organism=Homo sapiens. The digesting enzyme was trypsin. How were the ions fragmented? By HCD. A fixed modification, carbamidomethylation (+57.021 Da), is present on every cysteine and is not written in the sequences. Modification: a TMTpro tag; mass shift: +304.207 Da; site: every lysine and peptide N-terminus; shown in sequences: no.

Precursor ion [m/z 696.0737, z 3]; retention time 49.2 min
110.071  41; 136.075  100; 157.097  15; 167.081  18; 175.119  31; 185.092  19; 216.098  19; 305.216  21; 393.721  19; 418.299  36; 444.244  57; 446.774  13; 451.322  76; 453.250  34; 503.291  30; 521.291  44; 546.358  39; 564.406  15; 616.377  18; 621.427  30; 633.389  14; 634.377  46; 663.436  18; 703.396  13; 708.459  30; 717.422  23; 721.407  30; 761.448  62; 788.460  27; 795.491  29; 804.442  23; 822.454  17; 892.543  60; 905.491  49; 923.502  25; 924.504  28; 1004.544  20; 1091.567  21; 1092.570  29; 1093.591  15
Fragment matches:
m/z 451.322: y1+
m/z 564.406: y2+
m/z 621.427: y3+
m/z 708.459: y4+
m/z 795.491: y5+
m/z 892.543: y6+
m/z 446.774: y6++
m/z 521.291: b2+
m/z 634.377: b3+
m/z 721.407: b4+
m/z 822.454: b5+
m/z 923.502: b6+
m/z 703.396: b4-H2O+
m/z 804.442: b5-H2O+
m/z 905.491: b6-H2O+
m/z 157.097: int. PS-CO
m/z 167.081: int. PS-H2O
m/z 185.092: int. PS
m/z 305.216: intact tag
m/z 924.504: b6+ isotope
First choice: TDLSTTVATPSSGLK
Match probability: 0.90
Also possible: none in contention
Calculated monoisotopic mass: 2085.1814 Da
Bonds covered: 11 of 14
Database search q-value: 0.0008
Measured neutral mass: 2085.199 Da
Order not fixed by the main ion series: T1-D2, V7-T9